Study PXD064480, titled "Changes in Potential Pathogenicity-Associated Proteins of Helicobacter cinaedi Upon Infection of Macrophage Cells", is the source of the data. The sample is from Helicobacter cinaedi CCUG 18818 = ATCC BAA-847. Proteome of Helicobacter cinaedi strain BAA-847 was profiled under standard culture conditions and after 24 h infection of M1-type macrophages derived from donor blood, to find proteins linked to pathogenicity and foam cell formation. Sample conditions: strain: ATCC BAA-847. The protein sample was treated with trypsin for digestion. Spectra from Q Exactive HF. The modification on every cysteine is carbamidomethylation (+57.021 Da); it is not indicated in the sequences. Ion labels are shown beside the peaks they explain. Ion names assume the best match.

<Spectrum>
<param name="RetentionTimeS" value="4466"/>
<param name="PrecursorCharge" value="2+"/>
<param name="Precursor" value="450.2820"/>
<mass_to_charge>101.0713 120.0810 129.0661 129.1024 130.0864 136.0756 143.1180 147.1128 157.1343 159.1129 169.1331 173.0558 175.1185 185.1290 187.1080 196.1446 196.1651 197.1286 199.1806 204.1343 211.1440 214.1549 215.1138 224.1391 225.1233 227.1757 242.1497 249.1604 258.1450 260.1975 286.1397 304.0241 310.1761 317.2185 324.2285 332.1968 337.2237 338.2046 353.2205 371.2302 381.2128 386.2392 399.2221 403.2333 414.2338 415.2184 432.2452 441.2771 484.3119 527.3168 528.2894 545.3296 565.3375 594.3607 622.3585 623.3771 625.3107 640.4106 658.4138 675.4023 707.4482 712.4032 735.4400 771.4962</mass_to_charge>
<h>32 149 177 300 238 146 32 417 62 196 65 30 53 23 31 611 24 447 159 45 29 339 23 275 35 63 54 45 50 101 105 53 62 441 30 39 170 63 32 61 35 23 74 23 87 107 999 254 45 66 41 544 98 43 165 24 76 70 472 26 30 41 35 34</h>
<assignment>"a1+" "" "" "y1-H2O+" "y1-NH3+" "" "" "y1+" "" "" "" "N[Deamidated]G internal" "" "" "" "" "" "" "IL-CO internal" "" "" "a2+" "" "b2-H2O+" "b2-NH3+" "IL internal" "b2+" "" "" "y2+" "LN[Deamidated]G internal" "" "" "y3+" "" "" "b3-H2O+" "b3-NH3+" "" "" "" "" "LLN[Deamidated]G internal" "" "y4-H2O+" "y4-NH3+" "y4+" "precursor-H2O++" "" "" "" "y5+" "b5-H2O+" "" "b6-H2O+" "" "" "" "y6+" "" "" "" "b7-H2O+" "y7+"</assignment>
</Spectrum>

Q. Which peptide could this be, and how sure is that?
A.
- QILLN[Deamidated]GLK, probability 99%